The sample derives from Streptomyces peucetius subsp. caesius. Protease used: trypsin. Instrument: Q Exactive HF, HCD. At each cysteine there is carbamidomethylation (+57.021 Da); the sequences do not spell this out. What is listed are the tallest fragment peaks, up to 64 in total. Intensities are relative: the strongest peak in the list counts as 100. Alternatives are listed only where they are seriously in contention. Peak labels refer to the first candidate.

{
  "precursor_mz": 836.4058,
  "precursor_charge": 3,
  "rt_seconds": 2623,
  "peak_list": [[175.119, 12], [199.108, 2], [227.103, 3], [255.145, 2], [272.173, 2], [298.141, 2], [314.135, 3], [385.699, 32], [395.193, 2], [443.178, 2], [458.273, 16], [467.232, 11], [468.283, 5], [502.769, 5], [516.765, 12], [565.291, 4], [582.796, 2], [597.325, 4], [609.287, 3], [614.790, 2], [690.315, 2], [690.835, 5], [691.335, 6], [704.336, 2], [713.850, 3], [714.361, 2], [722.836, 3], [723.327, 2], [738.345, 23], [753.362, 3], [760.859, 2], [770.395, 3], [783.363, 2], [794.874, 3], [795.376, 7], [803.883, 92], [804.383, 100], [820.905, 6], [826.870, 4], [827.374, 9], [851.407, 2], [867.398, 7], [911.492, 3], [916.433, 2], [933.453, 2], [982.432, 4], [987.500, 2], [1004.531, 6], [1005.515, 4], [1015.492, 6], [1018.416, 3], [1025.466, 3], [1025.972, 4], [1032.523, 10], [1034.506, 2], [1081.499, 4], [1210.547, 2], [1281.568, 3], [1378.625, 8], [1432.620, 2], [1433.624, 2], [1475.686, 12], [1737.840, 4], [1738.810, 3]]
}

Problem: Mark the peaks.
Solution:
175.119: y1 +R
272.173: y2 +P
458.273: y4 +VS
704.336: y6 +MD
867.398: y7 +Y
982.432: y8 +D
1081.499: y9 +V
1210.547: y10 +E
1281.568: y11 +A
1378.625: y12 +P
1475.686: y13 +P
738.345: y13^2+
770.395: b7
385.699: b7^2+
933.453: b8 +Y
467.232: b8^2+
1032.523: b9 +V
516.765: b9^2+
565.291: b10^2+ +P
713.850: b13^2+ +PAE
820.905: b15^2+ +VD
1025.466: b18^2+ +YMD
255.145: y2-17
753.362: b7-17
916.433: b8-17
1015.492: b9-17
1004.531: a9
298.141: internal PAE
395.193: internal PPAE
609.287: internal PPAEVD
1025.972: b18^2+ iso1

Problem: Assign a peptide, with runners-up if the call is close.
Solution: RRGGEVDYVPPAEVDYMDVSPR (almost certain)

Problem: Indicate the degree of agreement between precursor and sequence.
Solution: With a calculated m/z of 836.4043, the error comes to +1.8 ppm.

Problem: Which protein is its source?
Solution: DNA-directed RNA polymerase beta subunit (rpoB, A0MYV7), residues 73 to 94.

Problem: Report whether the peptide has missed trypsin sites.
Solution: 2, C-terminal to R1 and R2.

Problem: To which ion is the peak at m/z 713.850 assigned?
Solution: m/z: 713.850 | Ion: b13^2+ | Description: the first 13 residues (RRGGEVDYVPPAE), charge 2+